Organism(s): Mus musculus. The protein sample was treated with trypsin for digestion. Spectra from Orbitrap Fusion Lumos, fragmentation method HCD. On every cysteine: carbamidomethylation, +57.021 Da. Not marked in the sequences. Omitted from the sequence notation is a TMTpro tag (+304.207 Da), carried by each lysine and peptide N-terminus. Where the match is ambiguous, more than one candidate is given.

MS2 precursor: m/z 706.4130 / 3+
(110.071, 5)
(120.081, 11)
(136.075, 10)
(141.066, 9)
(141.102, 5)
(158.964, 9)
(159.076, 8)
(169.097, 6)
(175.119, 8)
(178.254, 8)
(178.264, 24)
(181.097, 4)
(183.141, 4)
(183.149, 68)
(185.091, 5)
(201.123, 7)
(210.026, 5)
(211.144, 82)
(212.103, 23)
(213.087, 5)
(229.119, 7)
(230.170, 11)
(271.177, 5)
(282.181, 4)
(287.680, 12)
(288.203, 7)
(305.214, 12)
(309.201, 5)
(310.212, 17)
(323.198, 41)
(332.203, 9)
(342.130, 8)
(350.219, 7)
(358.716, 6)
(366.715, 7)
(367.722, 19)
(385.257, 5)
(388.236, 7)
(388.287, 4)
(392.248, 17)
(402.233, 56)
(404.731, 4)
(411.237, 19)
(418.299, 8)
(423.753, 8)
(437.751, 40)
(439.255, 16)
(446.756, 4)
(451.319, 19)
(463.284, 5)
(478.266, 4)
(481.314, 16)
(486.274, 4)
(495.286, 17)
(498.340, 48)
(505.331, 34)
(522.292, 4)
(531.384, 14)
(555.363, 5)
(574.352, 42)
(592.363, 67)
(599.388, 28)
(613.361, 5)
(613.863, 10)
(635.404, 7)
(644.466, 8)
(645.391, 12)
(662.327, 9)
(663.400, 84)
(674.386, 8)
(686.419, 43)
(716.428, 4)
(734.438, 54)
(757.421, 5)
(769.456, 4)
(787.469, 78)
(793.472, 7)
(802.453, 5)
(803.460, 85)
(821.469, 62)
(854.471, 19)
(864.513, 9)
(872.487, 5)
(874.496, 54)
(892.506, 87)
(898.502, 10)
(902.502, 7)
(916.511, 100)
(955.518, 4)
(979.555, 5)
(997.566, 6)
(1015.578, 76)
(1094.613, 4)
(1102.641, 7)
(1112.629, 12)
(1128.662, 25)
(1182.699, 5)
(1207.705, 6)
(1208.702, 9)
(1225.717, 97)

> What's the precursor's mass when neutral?
Taking the proton mass 1.00728 off the m/z and then multiplying by 3 gives 2116.217 Da.

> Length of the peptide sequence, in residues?
Peptide length = 18 residues.

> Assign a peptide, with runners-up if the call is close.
{"SLSAASAPLVETSTPLRL": "high"}

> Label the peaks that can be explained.
- internal SA-H2O, 141.066
- internal AP-CO, 141.102
- internal SA, 159.076
- internal AP, 169.097
- internal PL-CO, 183.149
- internal LS, 201.123
- internal PL, 211.144
- internal VE, 229.119
- y2-NH3, 271.177
- internal APL, 282.181
- y2, 288.203
- whole tag, 305.214
- internal PLV, 310.212
- b1, 392.248
- internal PLVE, 439.255
- y4-NH3, 481.314
- y4, 498.340
- b2, 505.331
- b3-H2O, 574.352
- b3, 592.363
- y5, 599.388
- y11²⁺, 613.361
- a4, 635.404
- b4-H2O, 645.391
- b4, 663.400
- y6, 686.419
- b5-H2O, 716.428
- b5, 734.438
- y7-H2O, 769.456
- y7, 787.469
- a6, 793.472
- b6-H2O, 803.460
- b6, 821.469
- a7, 864.513
- b7-H2O, 874.496
- b7, 892.506
- y8-H2O, 898.502
- y8, 916.511
- y9-H2O, 997.566
- y9, 1015.578
- b9, 1102.641
- y10, 1128.662
- y11-H2O, 1207.705
- y11, 1225.717

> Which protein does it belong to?
ProSAAS (Pcsk1n, Q9QXV0), residues 42 to 59.

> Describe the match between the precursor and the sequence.
+5.1 ppm, based on a calculated m/z of 706.4094.

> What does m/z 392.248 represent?
m/z 392.248 is assigned as b1, that is, the first residue (S), charge 1+.

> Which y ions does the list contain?
y2, y4, y5, y6, y7, y8, y9, y10 and y11.